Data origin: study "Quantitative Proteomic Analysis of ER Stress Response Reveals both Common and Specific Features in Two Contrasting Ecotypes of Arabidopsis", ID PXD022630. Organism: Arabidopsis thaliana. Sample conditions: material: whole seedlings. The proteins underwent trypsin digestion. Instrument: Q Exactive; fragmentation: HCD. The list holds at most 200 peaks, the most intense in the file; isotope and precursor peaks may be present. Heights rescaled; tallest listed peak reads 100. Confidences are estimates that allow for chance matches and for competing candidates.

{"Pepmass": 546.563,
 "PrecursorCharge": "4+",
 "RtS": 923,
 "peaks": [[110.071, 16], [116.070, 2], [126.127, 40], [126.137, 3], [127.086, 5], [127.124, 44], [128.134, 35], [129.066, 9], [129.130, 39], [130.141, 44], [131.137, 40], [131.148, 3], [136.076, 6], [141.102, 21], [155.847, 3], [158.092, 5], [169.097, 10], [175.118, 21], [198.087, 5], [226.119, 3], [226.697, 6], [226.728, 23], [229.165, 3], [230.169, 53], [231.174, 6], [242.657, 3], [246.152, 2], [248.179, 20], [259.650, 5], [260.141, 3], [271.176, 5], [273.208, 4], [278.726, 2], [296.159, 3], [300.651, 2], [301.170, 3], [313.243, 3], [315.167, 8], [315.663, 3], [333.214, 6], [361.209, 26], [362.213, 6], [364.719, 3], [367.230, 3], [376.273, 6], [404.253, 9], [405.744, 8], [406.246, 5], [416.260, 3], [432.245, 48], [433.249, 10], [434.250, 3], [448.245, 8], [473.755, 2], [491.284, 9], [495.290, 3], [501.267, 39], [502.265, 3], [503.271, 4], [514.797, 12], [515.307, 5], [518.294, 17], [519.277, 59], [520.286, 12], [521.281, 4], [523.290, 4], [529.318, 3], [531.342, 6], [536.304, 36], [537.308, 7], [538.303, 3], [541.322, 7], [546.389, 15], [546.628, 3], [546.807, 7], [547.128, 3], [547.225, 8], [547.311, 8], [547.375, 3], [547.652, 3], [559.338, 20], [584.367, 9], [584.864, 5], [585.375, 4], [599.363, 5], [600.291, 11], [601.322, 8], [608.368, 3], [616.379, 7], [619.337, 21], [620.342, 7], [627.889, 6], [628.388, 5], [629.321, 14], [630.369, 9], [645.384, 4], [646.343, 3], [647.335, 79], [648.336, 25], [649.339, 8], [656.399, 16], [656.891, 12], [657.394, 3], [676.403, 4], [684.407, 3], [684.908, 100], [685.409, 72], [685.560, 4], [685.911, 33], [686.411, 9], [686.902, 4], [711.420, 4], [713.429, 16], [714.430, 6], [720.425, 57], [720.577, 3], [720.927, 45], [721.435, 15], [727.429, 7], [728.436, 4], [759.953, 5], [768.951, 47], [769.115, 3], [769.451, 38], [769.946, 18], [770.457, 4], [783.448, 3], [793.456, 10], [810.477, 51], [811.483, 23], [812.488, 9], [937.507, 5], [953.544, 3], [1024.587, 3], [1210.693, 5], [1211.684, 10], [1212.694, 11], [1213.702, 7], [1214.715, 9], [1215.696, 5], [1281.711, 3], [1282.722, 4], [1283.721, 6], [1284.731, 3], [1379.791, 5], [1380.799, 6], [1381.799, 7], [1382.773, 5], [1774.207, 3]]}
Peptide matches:
1. [TMT6plex]-MASQPAGGSK[TMT6plex]PPTVQIR, probability 0.99
Modifications: a TMT 6/10/11-plex tag on the N-terminus and a TMT 6/10/11-plex tag on K10
Formula: C89[13C]8H165N25[15N]2O27S
Share of listed intensity explained: 76%
Bond coverage: 14 of 16
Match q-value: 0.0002
Neutral mass: 2182.223 Da
Fragment ions:
m/z 175.12: y1
m/z 416.26: y3
m/z 616.38: y5
m/z 713.43: y6
m/z 810.48: y7
m/z 405.74: y7++
m/z 584.37: y8++
m/z 627.89: y9++
m/z 656.40: y10++
m/z 684.91: y11++
m/z 720.43: y12++
m/z 768.95: y13++
m/z 361.21: b1
m/z 432.25: b2
m/z 519.28: b3
m/z 647.34: b4
m/z 158.09: y1-NH3
m/z 271.18: y2-NH3
m/z 793.46: y7-NH3
m/z 676.40: y11-NH3++
m/z 711.42: y12-H2O++
m/z 759.95: y13-H2O++
m/z 501.27: b3-H2O
m/z 629.32: b4-H2O
m/z 333.21: a1
m/z 404.25: a2
m/z 491.28: a3
m/z 619.34: a4
m/z 129.07: int AG
m/z 141.10: int PA-CO
m/z 169.10: int PA
m/z 226.12: int QP
m/z 296.16: int PPT
m/z 523.29: int PPTVQ
m/z 559.34: int GGSK[TMT6plex]
m/z 599.36: int GSK[TMT6plex]P
m/z 727.43: int PAGGSK[TMT6plex]
m/z 230.17: intact tag
m/z 126.13: reporter
m/z 127.12: reporter
m/z 128.13: reporter
m/z 129.13: reporter
m/z 130.14: reporter
m/z 131.14: reporter
m/z 131.15: reporter
m/z 231.17: intact tag isotope
m/z 362.21: b1 isotope
m/z 406.25: y7++ isotope
m/z 433.25: b2 isotope
m/z 434.25: b2 2nd isotope
m/z 502.27: b3-H2O isotope
m/z 520.29: b3 isotope
m/z 521.28: b3 2nd isotope
m/z 584.86: y8++ isotope
m/z 585.38: y8++ 2nd isotope
m/z 620.34: a4 isotope
m/z 628.39: y9++ isotope
m/z 648.34: b4 isotope
m/z 649.34: b4 2nd isotope
m/z 656.89: y10++ isotope
m/z 657.39: y10++ 2nd isotope
m/z 685.41: y11++ isotope
m/z 685.91: y11++ 2nd isotope
m/z 686.41: y11++ 3rd isotope
m/z 714.43: y6 isotope
m/z 720.93: y12++ isotope
m/z 721.44: y12++ 2nd isotope
m/z 728.44: int PAGGSK[TMT6plex] isotope
m/z 769.45: y13++ isotope
m/z 769.95: y13++ 2nd isotope
m/z 770.46: y13++ 3rd isotope
m/z 811.48: y7 isotope
m/z 812.49: y7 2nd isotope